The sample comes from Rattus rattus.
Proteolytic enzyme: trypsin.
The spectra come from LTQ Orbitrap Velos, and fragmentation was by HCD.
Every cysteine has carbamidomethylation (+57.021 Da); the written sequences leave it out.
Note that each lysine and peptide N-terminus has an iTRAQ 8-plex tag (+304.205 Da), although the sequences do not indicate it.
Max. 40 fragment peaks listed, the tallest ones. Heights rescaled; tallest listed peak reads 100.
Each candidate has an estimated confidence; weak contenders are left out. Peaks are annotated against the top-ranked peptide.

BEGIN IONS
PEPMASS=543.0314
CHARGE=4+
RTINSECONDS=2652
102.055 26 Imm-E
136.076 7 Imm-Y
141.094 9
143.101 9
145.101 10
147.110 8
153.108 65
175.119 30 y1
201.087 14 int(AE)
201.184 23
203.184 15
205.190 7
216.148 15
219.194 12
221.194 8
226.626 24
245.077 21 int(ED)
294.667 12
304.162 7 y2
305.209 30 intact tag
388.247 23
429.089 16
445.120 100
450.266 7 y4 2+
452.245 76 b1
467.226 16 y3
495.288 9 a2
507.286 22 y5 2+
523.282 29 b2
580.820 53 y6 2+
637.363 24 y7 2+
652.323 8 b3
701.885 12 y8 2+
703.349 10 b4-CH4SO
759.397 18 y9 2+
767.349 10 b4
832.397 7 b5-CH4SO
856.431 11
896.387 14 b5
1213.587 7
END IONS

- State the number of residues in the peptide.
  Residue count: 12.

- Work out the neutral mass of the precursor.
  2168.096 Da, i.e. (m/z − 1.00728) × 4.

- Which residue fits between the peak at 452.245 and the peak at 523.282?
  Taking the difference yields 71.037, in agreement with alanine (A), residue mass 71.037.

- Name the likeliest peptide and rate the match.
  {"M[Oxidation]AEDELFNKYER": "99%"}

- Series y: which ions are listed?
  y1, y2, y3, y4, y5, y6, y7, y8 and y9.